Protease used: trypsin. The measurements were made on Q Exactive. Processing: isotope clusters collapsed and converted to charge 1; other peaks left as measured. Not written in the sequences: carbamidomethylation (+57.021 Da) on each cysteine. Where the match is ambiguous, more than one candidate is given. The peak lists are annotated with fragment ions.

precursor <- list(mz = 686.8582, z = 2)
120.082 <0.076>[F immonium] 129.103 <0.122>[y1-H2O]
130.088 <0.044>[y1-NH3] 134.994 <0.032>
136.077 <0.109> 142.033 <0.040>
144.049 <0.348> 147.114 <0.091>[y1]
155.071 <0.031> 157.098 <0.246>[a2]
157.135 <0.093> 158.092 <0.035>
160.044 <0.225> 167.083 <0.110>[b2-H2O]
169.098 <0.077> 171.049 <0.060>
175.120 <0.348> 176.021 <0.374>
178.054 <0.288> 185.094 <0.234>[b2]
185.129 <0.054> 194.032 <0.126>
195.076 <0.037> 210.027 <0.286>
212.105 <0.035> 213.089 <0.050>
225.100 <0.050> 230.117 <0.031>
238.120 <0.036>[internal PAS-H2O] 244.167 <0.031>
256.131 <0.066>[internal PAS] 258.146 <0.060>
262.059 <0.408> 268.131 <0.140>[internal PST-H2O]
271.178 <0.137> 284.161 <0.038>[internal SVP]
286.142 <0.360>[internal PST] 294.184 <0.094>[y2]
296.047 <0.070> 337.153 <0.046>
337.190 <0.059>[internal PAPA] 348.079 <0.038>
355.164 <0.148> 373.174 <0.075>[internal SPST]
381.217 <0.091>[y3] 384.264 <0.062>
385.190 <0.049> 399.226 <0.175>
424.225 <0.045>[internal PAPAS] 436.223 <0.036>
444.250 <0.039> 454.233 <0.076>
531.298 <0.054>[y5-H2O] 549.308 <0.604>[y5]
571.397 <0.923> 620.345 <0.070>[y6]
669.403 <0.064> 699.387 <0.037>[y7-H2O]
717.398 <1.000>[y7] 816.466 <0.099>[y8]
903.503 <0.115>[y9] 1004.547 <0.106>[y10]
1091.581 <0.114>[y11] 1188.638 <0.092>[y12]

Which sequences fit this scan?
PSPSTSVPAPASFK
P(correct): 99%

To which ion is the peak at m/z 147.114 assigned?
The ion y1 accounts for m/z 147.114: the last residue (K), charge 1+.